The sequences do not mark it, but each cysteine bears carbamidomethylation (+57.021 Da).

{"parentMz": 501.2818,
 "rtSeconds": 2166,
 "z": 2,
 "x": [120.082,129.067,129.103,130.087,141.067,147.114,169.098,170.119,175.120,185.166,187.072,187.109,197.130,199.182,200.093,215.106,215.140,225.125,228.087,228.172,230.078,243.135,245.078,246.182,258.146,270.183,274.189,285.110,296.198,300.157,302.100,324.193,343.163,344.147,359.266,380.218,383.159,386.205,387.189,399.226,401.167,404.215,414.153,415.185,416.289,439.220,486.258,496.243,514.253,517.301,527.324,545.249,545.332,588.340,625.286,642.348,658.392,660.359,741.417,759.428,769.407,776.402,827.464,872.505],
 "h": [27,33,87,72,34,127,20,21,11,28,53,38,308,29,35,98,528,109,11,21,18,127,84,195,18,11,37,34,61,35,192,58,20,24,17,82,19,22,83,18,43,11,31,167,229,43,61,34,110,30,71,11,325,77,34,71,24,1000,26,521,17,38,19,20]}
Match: ELVDEGLVK
Estimated probability: 99%
PTMs: none
Molecular formula: C44H76N10O16
Mass error: +5.0 ppm
Intensity explained: 75%
What each peak is: 660.359 is y6; 215.140 is a2; 759.428 is y7; 545.332 is y5; 416.289 is y4; 246.182 is y2; 302.100 is int DEG; 415.185 is int DEGL; 243.135 is b2; 147.114 is y1; 225.125 is b2-H2O; 129.103 is y1-H2O; 245.078 is int DE; 380.218 is y7++; 130.087 is y1-NH3; 527.324 is y5-H2O; 642.348 is y6-H2O; 324.193 is b3-H2O; 187.072 is int EG; 401.167 is int VDEG; 439.220 is b4-H2O; 300.157 is int EGL; 625.286 is b6-H2O; 741.417 is y7-H2O; 344.147 is int VDE; 228.172 is y2-H2O; 872.505 is y8; 399.226 is int EGLV; 359.266 is y3; 270.183 is int GLV

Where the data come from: Species: Homo sapiens. Fragmented by HCD.